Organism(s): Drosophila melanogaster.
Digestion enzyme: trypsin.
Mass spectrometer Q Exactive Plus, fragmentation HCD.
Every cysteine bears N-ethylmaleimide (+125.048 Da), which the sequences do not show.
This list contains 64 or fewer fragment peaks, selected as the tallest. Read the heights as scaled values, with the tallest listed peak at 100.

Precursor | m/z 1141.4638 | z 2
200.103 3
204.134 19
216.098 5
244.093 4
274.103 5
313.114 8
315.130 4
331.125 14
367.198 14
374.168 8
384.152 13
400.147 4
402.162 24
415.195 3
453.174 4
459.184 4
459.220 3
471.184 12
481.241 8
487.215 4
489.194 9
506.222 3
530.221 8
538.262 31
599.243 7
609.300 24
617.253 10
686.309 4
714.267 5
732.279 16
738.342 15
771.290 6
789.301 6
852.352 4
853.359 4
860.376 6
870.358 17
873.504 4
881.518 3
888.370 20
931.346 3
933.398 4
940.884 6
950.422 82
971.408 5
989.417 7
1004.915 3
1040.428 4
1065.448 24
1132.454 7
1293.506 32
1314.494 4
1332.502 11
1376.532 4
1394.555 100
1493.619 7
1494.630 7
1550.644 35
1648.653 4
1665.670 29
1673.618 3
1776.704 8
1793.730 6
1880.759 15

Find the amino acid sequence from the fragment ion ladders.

With m/z 1141.4638 and charge 2+, the precursor has a neutral mass of 2280.913 Da.

Here is the y series, read from the C-terminus and starting from water plus a proton (19.018):
y2 204.134: +185.116 = tentatively G + K, order unknown
y3 367.198: +163.064 = Y
y4 481.241: +114.043 = N
y5 538.262: +57.021 = G
y6 609.300: +71.038 = A
y7 738.342: +129.042 = E
y9 950.422: +212.080 = tentatively D + P, order unknown
y10 1065.448: +115.026 = D
y11 1293.506: +228.058 = C(+125.05)
y12 1394.555: +101.049 = T
y13 1493.619: +99.064 = V
y14 1550.644: +57.025 = G
y15 1665.670: +115.026 = D
y16 1793.730: +128.060 = Q
y17 1880.759: +87.029 = S
Mass difference, last y ion to MH+: 401.16 = an unread stretch

The b series goes from the N-terminus, and its starting value is a proton (1.007):
b(n) 274.103: +273.096 = tentatively S + W, order unknown
b(n) 331.125: +57.022 = G
b(n) 402.162: +71.037 = A
b(n) 489.194: +87.032 = S
b(n) 617.253: +128.059 = Q
b(n) 732.279: +115.026 = D
b(n) 789.301: +57.022 = G
b(n) 888.370: +99.069 = V
b(n) 989.417: +101.047 = T
b(n) 1332.502: +343.085 = tentatively C(+125.05) + D, order unknown
b(n) 1673.618: +341.116 = an unread stretch

Combined: <gap 273.096>GASQDGVTCD<gap 212.080>EAGNY<gap 185.116>. These steps give only the mass of each gap.

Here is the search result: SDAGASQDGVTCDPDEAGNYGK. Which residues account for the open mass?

273.096: SDA, 273.096 by calculation
212.080: PD, 212.080 by calculation
185.116: GK, 185.116 by calculation
Calculated mass 2280.908 Da; observed 2280.913 Da.

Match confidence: high
Peak annotations: AGA internal 200.103, y2 204.134, SQ internal 216.098, QD internal 244.093, b3 274.103, b4-H2O 313.114, DAGA internal 315.130, b4 331.125, y3 367.198, a5 374.168, b5-H2O 384.152, b5 402.162, b6-H2O 471.184, y4 481.241, b6 489.194, y5 538.262, b7-H2O 599.243, y6 609.300, b7 617.253, b8-H2O 714.267, b8 732.279, y7 738.342, b9-H2O 771.290, b9 789.301, a10 860.376, b10-H2O 870.358, b10 888.370, y9-NH3 933.398, y17++ 940.884, y9 950.422, b11-H2O 971.408, b11 989.417, y19++ 1004.915, y20++ 1040.428, y10 1065.448, precursor-H2O++ 1132.454, y11 1293.506, b13-H2O 1314.494, b13 1332.502, y12-H2O 1376.532, y12 1394.555, y13 1493.619, y13 M+1 1494.630, y14 1550.644, y15-NH3 1648.653, y15 1665.670, b16 1673.618, y16-NH3 1776.704, y16 1793.730, y17 1880.759